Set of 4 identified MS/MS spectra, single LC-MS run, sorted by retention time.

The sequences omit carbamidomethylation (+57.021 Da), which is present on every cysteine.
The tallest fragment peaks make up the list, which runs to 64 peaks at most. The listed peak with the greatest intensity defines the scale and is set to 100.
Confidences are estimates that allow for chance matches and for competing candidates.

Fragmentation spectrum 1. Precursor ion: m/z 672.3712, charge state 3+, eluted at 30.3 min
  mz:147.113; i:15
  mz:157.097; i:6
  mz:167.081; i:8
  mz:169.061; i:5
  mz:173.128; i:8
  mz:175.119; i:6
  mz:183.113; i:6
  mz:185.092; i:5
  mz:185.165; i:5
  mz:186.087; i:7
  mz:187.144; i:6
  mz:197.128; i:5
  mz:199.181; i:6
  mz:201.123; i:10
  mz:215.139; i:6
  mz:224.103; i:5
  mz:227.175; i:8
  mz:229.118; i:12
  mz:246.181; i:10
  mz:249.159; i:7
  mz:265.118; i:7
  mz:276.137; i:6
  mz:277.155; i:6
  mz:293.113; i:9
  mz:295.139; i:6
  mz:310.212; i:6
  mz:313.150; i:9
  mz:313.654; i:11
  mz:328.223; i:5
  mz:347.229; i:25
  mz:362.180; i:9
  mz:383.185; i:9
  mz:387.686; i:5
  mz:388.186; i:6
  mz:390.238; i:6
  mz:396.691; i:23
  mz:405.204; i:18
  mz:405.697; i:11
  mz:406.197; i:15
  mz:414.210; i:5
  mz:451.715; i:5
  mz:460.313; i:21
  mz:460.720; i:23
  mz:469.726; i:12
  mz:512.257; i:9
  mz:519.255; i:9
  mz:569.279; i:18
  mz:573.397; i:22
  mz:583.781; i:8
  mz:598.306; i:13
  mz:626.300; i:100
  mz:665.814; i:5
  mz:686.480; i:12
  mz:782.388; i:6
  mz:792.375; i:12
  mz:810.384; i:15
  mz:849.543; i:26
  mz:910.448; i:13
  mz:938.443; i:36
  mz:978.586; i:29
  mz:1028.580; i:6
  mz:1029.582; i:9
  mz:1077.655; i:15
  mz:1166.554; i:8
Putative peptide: RGPGGSGGPSQVEYILLTVK 0.99
Elemental formula: C89H147N25O28
Backbone bonds with an ion: 14 of 19
What each peak is:
  mz:147.113; i:15; assignment:y1
  mz:157.097; i:6; assignment:internal PS-CO
  mz:167.081; i:8; assignment:internal PS-H2O
  mz:169.061; i:5; assignment:none
  mz:173.128; i:8; assignment:internal TV-CO
  mz:175.119; i:6; assignment:none
  mz:183.113; i:6; assignment:internal TV-H2O
  mz:185.092; i:5; assignment:internal PS
  mz:185.165; i:5; assignment:none
  mz:186.087; i:7; assignment:none
  mz:187.144; i:6; assignment:internal LT-CO
  mz:197.128; i:5; assignment:internal LT-H2O
  mz:199.181; i:6; assignment:internal IL-CO
  mz:201.123; i:10; assignment:internal TV
  mz:215.139; i:6; assignment:internal LT
  mz:224.103; i:5; assignment:none
  mz:227.175; i:8; assignment:internal IL
  mz:229.118; i:12; assignment:internal VE
  mz:246.181; i:10; assignment:y2
  mz:249.159; i:7; assignment:internal YI-CO
  mz:265.118; i:7; assignment:internal EY-CO
  mz:276.137; i:6; assignment:b7-H2O++
  mz:277.155; i:6; assignment:internal YI
  mz:293.113; i:9; assignment:internal EY
  mz:295.139; i:6; assignment:internal PSQ-H2O
  mz:310.212; i:6; assignment:internal LLT-H2O
  mz:313.150; i:9; assignment:internal PSQ
  mz:313.654; i:11; assignment:b8++
  mz:328.223; i:5; assignment:internal LLT
  mz:347.229; i:25; assignment:y3
  mz:362.180; i:9; assignment:b9++
  mz:383.185; i:9; assignment:none
  mz:387.686; i:5; assignment:none
  mz:388.186; i:6; assignment:internal EYI-H2O
  mz:390.238; i:6; assignment:internal YIL
  mz:396.691; i:23; assignment:b10-H2O++
  mz:405.204; i:18; assignment:none
  mz:405.697; i:11; assignment:b10++
  mz:406.197; i:15; assignment:internal EYI
  mz:414.210; i:5; assignment:none
  mz:451.715; i:5; assignment:none
  mz:460.313; i:21; assignment:y4
  mz:460.720; i:23; assignment:b11-H2O++
  mz:469.726; i:12; assignment:b11++
  mz:512.257; i:9; assignment:b6
  mz:519.255; i:9; assignment:b12++
  mz:569.279; i:18; assignment:b7
  mz:573.397; i:22; assignment:y5
  mz:583.781; i:8; assignment:b13++
  mz:598.306; i:13; assignment:a8
  mz:626.300; i:100; assignment:b8
  mz:665.814; i:5; assignment:none
  mz:686.480; i:12; assignment:y6
  mz:782.388; i:6; assignment:a10
  mz:792.375; i:12; assignment:b10-H2O
  mz:810.384; i:15; assignment:b10
  mz:849.543; i:26; assignment:y7
  mz:910.448; i:13; assignment:a11
  mz:938.443; i:36; assignment:b11
  mz:978.586; i:29; assignment:y8
  mz:1028.580; i:6; assignment:none
  mz:1029.582; i:9; assignment:none
  mz:1077.655; i:15; assignment:y9
  mz:1166.554; i:8; assignment:b13

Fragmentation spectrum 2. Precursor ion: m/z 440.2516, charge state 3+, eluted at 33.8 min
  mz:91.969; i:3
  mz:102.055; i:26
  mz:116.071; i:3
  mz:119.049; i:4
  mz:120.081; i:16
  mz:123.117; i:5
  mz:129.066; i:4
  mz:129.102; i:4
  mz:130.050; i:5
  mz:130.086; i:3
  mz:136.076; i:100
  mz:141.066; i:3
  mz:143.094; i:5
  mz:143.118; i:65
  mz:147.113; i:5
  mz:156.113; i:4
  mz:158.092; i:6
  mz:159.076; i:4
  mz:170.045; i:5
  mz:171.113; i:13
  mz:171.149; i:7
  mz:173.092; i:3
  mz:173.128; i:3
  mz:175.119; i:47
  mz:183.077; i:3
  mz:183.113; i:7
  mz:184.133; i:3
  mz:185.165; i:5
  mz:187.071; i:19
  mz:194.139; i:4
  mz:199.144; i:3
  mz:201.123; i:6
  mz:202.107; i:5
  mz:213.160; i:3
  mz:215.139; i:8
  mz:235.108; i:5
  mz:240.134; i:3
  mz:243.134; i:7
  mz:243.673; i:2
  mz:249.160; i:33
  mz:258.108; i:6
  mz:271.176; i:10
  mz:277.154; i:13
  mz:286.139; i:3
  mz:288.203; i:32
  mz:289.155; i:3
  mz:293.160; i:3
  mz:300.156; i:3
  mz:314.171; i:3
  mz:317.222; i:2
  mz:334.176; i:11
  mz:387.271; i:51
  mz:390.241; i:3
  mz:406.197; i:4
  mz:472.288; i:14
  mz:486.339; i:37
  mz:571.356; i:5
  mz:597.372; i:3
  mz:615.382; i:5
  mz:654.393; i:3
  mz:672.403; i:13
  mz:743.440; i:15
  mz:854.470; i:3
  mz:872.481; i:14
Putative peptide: GLYLEAGEVVLR 0.99
Elemental formula: C60H99N15O18
Backbone bonds with an ion: 10 of 11
What each peak is:
  mz:91.969; i:3; assignment:none
  mz:102.055; i:26; assignment:E immonium
  mz:116.071; i:3; assignment:none
  mz:119.049; i:4; assignment:none
  mz:120.081; i:16; assignment:none
  mz:123.117; i:5; assignment:none
  mz:129.066; i:4; assignment:internal AG
  mz:129.102; i:4; assignment:none
  mz:130.050; i:5; assignment:none
  mz:130.086; i:3; assignment:none
  mz:136.076; i:100; assignment:Y immonium
  mz:141.066; i:3; assignment:none
  mz:143.094; i:5; assignment:none
  mz:143.118; i:65; assignment:a2
  mz:147.113; i:5; assignment:none
  mz:156.113; i:4; assignment:none
  mz:158.092; i:6; assignment:y1-NH3
  mz:159.076; i:4; assignment:internal GE-CO
  mz:170.045; i:5; assignment:none
  mz:171.113; i:13; assignment:b2
  mz:171.149; i:7; assignment:internal VV-CO
  mz:173.092; i:3; assignment:none
  mz:173.128; i:3; assignment:none
  mz:175.119; i:47; assignment:y1
  mz:183.077; i:3; assignment:none
  mz:183.113; i:7; assignment:none
  mz:184.133; i:3; assignment:none
  mz:185.165; i:5; assignment:internal VL-CO
  mz:187.071; i:19; assignment:internal GE
  mz:194.139; i:4; assignment:y3++
  mz:199.144; i:3; assignment:internal VV
  mz:201.123; i:6; assignment:none
  mz:202.107; i:5; assignment:none
  mz:213.160; i:3; assignment:internal VL
  mz:215.139; i:8; assignment:internal LE-CO
  mz:235.108; i:5; assignment:none
  mz:240.134; i:3; assignment:none
  mz:243.134; i:7; assignment:internal LE
  mz:243.673; i:2; assignment:y4++
  mz:249.160; i:33; assignment:internal LY-CO
  mz:258.108; i:6; assignment:internal EAG
  mz:271.176; i:10; assignment:y2-NH3
  mz:277.154; i:13; assignment:internal LY
  mz:286.139; i:3; assignment:internal GEV
  mz:288.203; i:32; assignment:y2
  mz:289.155; i:3; assignment:none
  mz:293.160; i:3; assignment:none
  mz:300.156; i:3; assignment:none
  mz:314.171; i:3; assignment:internal LEA
  mz:317.222; i:2; assignment:none
  mz:334.176; i:11; assignment:b3
  mz:387.271; i:51; assignment:y3
  mz:390.241; i:3; assignment:internal LYL
  mz:406.197; i:4; assignment:internal YLE
  mz:472.288; i:14; assignment:none
  mz:486.339; i:37; assignment:y4
  mz:571.356; i:5; assignment:none
  mz:597.372; i:3; assignment:y5-H2O
  mz:615.382; i:5; assignment:y5
  mz:654.393; i:3; assignment:y6-H2O
  mz:672.403; i:13; assignment:y6
  mz:743.440; i:15; assignment:y7
  mz:854.470; i:3; assignment:y8-H2O
  mz:872.481; i:14; assignment:y8

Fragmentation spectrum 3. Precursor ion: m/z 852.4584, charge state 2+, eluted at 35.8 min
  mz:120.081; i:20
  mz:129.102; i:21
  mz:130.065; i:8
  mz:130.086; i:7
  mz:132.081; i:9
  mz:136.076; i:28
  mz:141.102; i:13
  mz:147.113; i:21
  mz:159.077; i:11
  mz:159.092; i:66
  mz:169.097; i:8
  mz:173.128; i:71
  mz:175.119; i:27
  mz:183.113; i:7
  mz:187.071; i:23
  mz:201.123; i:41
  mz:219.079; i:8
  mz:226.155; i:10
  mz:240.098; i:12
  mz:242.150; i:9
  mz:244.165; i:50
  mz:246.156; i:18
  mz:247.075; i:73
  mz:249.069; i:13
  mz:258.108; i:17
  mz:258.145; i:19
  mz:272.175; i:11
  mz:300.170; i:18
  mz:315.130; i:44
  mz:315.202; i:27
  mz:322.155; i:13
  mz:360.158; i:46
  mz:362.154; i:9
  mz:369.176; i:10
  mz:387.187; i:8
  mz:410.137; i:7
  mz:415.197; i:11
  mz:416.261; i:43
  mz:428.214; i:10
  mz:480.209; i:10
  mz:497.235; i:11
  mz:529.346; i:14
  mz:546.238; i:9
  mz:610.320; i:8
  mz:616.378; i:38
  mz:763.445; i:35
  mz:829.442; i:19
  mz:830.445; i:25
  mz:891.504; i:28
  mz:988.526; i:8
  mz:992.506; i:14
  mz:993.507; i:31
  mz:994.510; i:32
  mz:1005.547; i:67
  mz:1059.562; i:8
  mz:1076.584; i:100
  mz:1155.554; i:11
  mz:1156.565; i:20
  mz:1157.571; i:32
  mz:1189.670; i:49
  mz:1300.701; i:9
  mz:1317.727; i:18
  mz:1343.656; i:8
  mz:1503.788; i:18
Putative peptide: TVGEQLANQFSIGLAR 0.99
Elemental formula: C74H122N22O24
Backbone bonds with an ion: 13 of 15
What each peak is:
  mz:120.081; i:20; assignment:F immonium
  mz:129.102; i:21; assignment:none
  mz:130.065; i:8; assignment:none
  mz:130.086; i:7; assignment:none
  mz:132.081; i:9; assignment:none
  mz:136.076; i:28; assignment:none
  mz:141.102; i:13; assignment:none
  mz:147.113; i:21; assignment:none
  mz:159.077; i:11; assignment:internal GE-CO
  mz:159.092; i:66; assignment:none
  mz:169.097; i:8; assignment:none
  mz:173.128; i:71; assignment:a2
  mz:175.119; i:27; assignment:y1
  mz:183.113; i:7; assignment:b2-H2O
  mz:187.071; i:23; assignment:internal GE
  mz:201.123; i:41; assignment:b2
  mz:219.079; i:8; assignment:none
  mz:226.155; i:10; assignment:none
  mz:240.098; i:12; assignment:internal EQ-H2O
  mz:242.150; i:9; assignment:internal QL
  mz:244.165; i:50; assignment:none
  mz:246.156; i:18; assignment:y2
  mz:247.075; i:73; assignment:none
  mz:249.069; i:13; assignment:none
  mz:258.108; i:17; assignment:internal EQ
  mz:258.145; i:19; assignment:b3
  mz:272.175; i:11; assignment:none
  mz:300.170; i:18; assignment:none
  mz:315.130; i:44; assignment:internal GEQ
  mz:315.202; i:27; assignment:none
  mz:322.155; i:13; assignment:none
  mz:360.158; i:46; assignment:none
  mz:362.154; i:9; assignment:none
  mz:369.176; i:10; assignment:b4-H2O
  mz:387.187; i:8; assignment:b4
  mz:410.137; i:7; assignment:none
  mz:415.197; i:11; assignment:none
  mz:416.261; i:43; assignment:y4
  mz:428.214; i:10; assignment:internal GEQL
  mz:480.209; i:10; assignment:none
  mz:497.235; i:11; assignment:b5-H2O
  mz:529.346; i:14; assignment:y5
  mz:546.238; i:9; assignment:none
  mz:610.320; i:8; assignment:b6-H2O
  mz:616.378; i:38; assignment:y6
  mz:763.445; i:35; assignment:y7
  mz:829.442; i:19; assignment:none
  mz:830.445; i:25; assignment:none
  mz:891.504; i:28; assignment:y8
  mz:988.526; i:8; assignment:y9-NH3
  mz:992.506; i:14; assignment:none
  mz:993.507; i:31; assignment:none
  mz:994.510; i:32; assignment:none
  mz:1005.547; i:67; assignment:y9
  mz:1059.562; i:8; assignment:y10-NH3
  mz:1076.584; i:100; assignment:y10
  mz:1155.554; i:11; assignment:none
  mz:1156.565; i:20; assignment:none
  mz:1157.571; i:32; assignment:none
  mz:1189.670; i:49; assignment:y11
  mz:1300.701; i:9; assignment:y12-NH3
  mz:1317.727; i:18; assignment:y12
  mz:1343.656; i:8; assignment:none
  mz:1503.788; i:18; assignment:y14

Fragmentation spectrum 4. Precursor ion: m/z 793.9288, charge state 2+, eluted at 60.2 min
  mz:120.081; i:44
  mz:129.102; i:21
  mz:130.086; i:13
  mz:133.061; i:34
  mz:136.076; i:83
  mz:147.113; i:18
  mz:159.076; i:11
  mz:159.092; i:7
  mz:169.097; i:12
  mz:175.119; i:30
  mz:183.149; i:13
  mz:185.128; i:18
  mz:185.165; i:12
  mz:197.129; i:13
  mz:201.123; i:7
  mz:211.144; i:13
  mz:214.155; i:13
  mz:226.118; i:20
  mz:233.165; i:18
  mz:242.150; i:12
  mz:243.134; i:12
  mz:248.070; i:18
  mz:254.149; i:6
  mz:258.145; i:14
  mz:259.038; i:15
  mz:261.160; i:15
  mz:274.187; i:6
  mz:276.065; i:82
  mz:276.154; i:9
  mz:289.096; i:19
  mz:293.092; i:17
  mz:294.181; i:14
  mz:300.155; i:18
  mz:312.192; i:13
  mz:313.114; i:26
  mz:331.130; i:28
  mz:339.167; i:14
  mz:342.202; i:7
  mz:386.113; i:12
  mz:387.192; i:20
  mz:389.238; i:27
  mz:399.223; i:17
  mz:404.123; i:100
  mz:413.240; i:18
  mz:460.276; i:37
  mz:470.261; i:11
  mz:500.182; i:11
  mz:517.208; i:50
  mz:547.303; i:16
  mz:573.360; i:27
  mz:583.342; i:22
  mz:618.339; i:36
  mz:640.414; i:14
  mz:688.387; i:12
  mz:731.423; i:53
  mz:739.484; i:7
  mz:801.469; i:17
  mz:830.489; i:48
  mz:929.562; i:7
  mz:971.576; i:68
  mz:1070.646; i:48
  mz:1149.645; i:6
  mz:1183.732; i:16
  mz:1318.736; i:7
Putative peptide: DCQLVGLLDLALEK 0.99
Elemental formula: C69H119N17O23S
Backbone bonds with an ion: 11 of 13
What each peak is:
  mz:120.081; i:44; assignment:none
  mz:129.102; i:21; assignment:y1-H2O
  mz:130.086; i:13; assignment:y1-NH3
  mz:133.061; i:34; assignment:none
  mz:136.076; i:83; assignment:none
  mz:147.113; i:18; assignment:y1
  mz:159.076; i:11; assignment:none
  mz:159.092; i:7; assignment:none
  mz:169.097; i:12; assignment:none
  mz:175.119; i:30; assignment:none
  mz:183.149; i:13; assignment:none
  mz:185.128; i:18; assignment:none
  mz:185.165; i:12; assignment:none
  mz:197.129; i:13; assignment:none
  mz:201.123; i:7; assignment:none
  mz:211.144; i:13; assignment:none
  mz:214.155; i:13; assignment:none
  mz:226.118; i:20; assignment:none
  mz:233.165; i:18; assignment:none
  mz:242.150; i:12; assignment:none
  mz:243.134; i:12; assignment:none
  mz:248.070; i:18; assignment:a2
  mz:254.149; i:6; assignment:none
  mz:258.145; i:14; assignment:y2-H2O
  mz:259.038; i:15; assignment:none
  mz:261.160; i:15; assignment:none
  mz:274.187; i:6; assignment:none
  mz:276.065; i:82; assignment:b2
  mz:276.154; i:9; assignment:y2
  mz:289.096; i:19; assignment:none
  mz:293.092; i:17; assignment:none
  mz:294.181; i:14; assignment:none
  mz:300.155; i:18; assignment:internal DLA
  mz:312.192; i:13; assignment:none
  mz:313.114; i:26; assignment:none
  mz:331.130; i:28; assignment:none
  mz:339.167; i:14; assignment:none
  mz:342.202; i:7; assignment:internal LLD
  mz:386.113; i:12; assignment:b3-H2O
  mz:387.192; i:20; assignment:none
  mz:389.238; i:27; assignment:y3
  mz:399.223; i:17; assignment:internal GLLD
  mz:404.123; i:100; assignment:b3
  mz:413.240; i:18; assignment:internal LDLA
  mz:460.276; i:37; assignment:y4
  mz:470.261; i:11; assignment:none
  mz:500.182; i:11; assignment:b4-NH3
  mz:517.208; i:50; assignment:b4
  mz:547.303; i:16; assignment:none
  mz:573.360; i:27; assignment:y5
  mz:583.342; i:22; assignment:none
  mz:618.339; i:36; assignment:none
  mz:640.414; i:14; assignment:none
  mz:688.387; i:12; assignment:y6
  mz:731.423; i:53; assignment:none
  mz:739.484; i:7; assignment:none
  mz:801.469; i:17; assignment:y7
  mz:830.489; i:48; assignment:none
  mz:929.562; i:7; assignment:none
  mz:971.576; i:68; assignment:y9
  mz:1070.646; i:48; assignment:y10
  mz:1149.645; i:6; assignment:none
  mz:1183.732; i:16; assignment:y11
  mz:1318.736; i:7; assignment:none

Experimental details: Digested with trypsin. Fragmentation by HCD; spectra measured on Q Exactive.